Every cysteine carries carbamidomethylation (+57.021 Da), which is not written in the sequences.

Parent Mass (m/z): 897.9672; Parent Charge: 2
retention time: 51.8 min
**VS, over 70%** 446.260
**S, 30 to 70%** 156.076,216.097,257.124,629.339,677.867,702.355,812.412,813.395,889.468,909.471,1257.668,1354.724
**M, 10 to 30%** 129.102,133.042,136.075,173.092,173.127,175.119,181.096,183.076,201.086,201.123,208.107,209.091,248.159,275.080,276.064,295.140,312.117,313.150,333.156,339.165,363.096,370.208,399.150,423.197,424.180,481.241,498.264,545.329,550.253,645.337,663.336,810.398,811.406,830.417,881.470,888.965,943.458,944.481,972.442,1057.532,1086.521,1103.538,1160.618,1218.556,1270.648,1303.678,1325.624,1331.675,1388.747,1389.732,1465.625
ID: QPSQPPPQ[Deamidated]EIFVPTTK
How sure: 0.95
Also possible: none found
Precursor error: -0.1 ppm | Intensity explained: 39% | Taxon: Homo sapiens | Measured neutral mass: 1793.920 Da
Assignments: 248.159: y2, 446.260: y4, 545.329: y5, 1160.618: y10, 1257.668: y11, 629.339: y11++, 1354.724: y12, 677.867: y12++, 313.150: b3, 1103.538: b10, 129.102: y1-H2O, 208.107: b2-H2O, 209.091: b2-NH3, 295.140: b3-H2O, 423.197: b4-H2O, 424.180: b4-NH3, 972.442: b9-H2O, 888.965: precursor-H2O++, 550.253: internal PPPQ[Deamidated]E, 663.336: internal PPPQ[Deamidated]EI, 889.468: precursor-H2O++ isotope

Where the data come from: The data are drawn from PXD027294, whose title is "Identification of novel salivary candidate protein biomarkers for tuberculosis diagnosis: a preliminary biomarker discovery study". The sample is from Homo sapiens. Saliva from people presenting with symptoms suggestive of tuberculosis was profiled by label-free shotgun proteomics to find candidate diagnostic protein biomarkers. Eleven confirmed TB cases were age-matched with eleven patients with other respiratory diseases, and pooled TB and non-TB samples were also run. Recorded for this sample: material: saliva. The protein sample was treated with trypsin for digestion. MS instrument: Q Exactive | fragmentation: HCD.